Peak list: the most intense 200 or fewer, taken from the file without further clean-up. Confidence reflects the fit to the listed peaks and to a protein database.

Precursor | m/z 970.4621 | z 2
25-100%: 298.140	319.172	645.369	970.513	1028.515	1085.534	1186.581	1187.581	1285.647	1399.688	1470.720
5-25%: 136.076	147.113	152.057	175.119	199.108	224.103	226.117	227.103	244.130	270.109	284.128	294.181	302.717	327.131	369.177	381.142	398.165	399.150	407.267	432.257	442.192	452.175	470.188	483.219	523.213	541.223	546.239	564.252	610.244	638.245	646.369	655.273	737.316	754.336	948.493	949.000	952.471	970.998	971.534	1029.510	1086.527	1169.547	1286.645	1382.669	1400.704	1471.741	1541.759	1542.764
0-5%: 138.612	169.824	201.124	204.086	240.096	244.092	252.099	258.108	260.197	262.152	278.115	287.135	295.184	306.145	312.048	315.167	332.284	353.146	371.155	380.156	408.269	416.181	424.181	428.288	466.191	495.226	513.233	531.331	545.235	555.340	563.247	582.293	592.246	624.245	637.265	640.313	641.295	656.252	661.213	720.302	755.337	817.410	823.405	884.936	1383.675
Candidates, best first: {"N[Deamidated]GPEAANVTGPNGDNVIGSR": "95%"}
Modifications: deamidation on N1 | Chemical formula: C78H126N26O32 | Error: +3.3 ppm | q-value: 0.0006 | Order taken from the database: N1-P3, P11-N12, G13-D14
Annotation: 175.12 = y1, 262.15 = y2, 319.17 = y3, 432.26 = y4, 531.33 = y5, 645.37 = y6, 817.41 = y8, 1028.52 = y10, 1085.53 = y11, 1186.58 = y12, 1285.65 = y13, 1399.69 = y14, 1470.72 = y15, 1541.76 = y16, 270.11 = b3, 399.15 = b4, 470.19 = b5, 541.22 = b6, 655.27 = b7, 754.34 = b8, 1169.55 = y12-17, 1382.67 = y14-17, 252.10 = b3-18, 381.14 = b4-18, 452.18 = b5-18, 523.21 = b6-18, 637.27 = b7-18, 638.25 = b7-17, 737.32 = b8-17, 371.16 = a4, 442.19 = a5, 513.23 = a6, 199.11 = int PE-28, 201.12 = int VT, 227.10 = int PE, 298.14 = int PEA, 315.17 = int NVT, 369.18 = int PEAA, 483.22 = int PEAAN, 646.37 = y6 M+1, 755.34 = b8 M+1, 1029.51 = y10 M+1, 1187.58 = y12 M+1, 1286.65 = y13 M+1, 1383.68 = y14-17 M+1, 1542.76 = y16 M+1

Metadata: The study covers Caenorhabditis elegans and Homo sapiens. Enzyme: trypsin. Data were collected with HCD fragmentation on Q Exactive HF.